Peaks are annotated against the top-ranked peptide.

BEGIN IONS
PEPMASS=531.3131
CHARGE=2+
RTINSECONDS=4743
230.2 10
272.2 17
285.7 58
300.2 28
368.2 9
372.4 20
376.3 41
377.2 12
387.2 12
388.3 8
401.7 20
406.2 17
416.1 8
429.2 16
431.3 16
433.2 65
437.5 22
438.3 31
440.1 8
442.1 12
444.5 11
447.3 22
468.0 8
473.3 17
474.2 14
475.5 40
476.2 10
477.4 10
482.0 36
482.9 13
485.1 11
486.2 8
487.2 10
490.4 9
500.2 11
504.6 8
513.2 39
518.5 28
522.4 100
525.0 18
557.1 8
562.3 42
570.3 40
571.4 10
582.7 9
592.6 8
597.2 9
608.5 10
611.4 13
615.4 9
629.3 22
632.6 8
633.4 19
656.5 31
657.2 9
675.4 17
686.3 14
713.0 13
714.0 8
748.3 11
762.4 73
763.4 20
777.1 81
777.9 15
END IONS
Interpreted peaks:
y1 +K(+229.16): 376.3
y2 +G: 433.2
y3 +E: 562.3
y4 +L: 675.4
y5 +S: 762.4
b2 +IW: 300.2
b3 +S: 387.2
b4 +L: 500.2
b5 +E: 629.3
b6 +G: 686.3
a2: 272.2
parent-18(2+): 522.4
y1 13C: 377.2
y5 13C: 763.4
Peptide candidates:
#1 IWSLEGK(+229.16) [very likely]
Intensity explained: 35%; Bond coverage: 5 of 6; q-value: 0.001; Residues the ladder does not order: I1-W2

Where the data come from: The sample material stems from Homo sapiens. Digestion: trypsin. Run on Orbitrap Fusion Lumos, fragmented with CID. Fragment m/z values are accurate only to about 0.5.